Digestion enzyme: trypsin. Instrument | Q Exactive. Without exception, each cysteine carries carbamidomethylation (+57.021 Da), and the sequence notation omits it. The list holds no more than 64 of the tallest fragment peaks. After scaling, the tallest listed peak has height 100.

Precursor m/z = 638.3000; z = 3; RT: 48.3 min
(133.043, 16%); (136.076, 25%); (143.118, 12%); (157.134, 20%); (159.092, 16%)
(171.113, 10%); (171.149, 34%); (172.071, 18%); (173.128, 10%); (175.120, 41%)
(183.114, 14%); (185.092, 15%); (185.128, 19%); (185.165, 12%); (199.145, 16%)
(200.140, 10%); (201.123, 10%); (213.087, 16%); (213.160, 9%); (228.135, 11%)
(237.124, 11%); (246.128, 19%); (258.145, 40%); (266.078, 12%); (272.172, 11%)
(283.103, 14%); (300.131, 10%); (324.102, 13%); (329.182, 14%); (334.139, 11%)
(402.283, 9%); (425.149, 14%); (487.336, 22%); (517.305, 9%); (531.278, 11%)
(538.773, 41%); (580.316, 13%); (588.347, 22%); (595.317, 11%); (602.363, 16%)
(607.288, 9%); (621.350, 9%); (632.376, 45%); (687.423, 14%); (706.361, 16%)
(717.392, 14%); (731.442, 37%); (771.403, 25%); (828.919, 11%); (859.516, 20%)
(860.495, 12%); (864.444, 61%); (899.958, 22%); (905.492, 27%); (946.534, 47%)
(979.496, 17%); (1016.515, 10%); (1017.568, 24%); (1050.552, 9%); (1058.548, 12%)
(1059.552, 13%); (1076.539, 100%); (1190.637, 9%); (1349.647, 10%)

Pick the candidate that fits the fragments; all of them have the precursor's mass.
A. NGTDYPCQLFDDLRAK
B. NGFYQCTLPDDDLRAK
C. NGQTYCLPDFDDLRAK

Answer: C (NGQTYCLPDFDDLRAK).

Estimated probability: 0.99
Ions assigned:
1076.539,y9
864.444,y7
538.773,y9²⁺
136.076,immonium Y
487.336,y4
172.071,b2
979.496,y8
133.043,immonium C(cam)
602.363,y5
717.392,y6
425.149,internal-TYC
283.103,b3-NH3
595.317,y10²⁺
200.140,y2-H2O
300.131,b3
201.123,y2-NH3
1349.647,y11